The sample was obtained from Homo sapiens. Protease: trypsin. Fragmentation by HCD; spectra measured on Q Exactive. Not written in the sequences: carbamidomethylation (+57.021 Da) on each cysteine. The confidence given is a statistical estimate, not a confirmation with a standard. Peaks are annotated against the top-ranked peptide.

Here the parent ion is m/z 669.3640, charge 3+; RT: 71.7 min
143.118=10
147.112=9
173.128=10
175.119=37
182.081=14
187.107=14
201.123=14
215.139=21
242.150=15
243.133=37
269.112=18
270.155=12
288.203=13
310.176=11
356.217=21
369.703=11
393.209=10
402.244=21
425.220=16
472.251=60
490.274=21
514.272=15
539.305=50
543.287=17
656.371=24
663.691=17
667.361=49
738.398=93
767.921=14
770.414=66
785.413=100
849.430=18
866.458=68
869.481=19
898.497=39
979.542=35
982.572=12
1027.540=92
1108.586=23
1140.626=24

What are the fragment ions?
y1 at 175.119 | y2 at 288.203 | y3 at 402.244 | y4 at 539.305 | y4^2+ at 270.155 | y5 at 667.361 | y6 at 738.398 | y6^2+ at 369.703 | y7 at 866.458 | y8 at 979.542 | y8^2+ at 490.274 | y9 at 1108.586 | y13^2+ at 767.921 | b4 at 472.251 | b5 at 543.287 | b6 at 656.371 | b7 at 785.413 | b7^2+ at 393.209 | b8 at 898.497 | b9 at 1027.540 | b9^2+ at 514.272 | b10 at 1140.626 | y7-17 at 849.430 | y7-17^2+ at 425.220 | precursor-17^3+ at 663.691 | int(TV-28) at 173.128 | int(TV) at 201.123 | int(LE-28) at 215.139 | int(LQ) at 242.150 | int(LE) at 243.133 | int(LEI) at 356.217

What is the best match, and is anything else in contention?
- RTVN(deam)ALEIELQAQHNLR (firm)

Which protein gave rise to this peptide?
Keratin, type I cuticular Ha1 (KRT31, Q15323), residues 277 to 293; it is shared, with other genes numbering 3.

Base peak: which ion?
Ion: b7. m/z: 785.413. Corresponds to the first 7 residues (RTVNALE), charge 1+.

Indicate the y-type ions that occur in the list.
y1, y2, y3, y4, y5, y6, y7, y8, y9 and y13.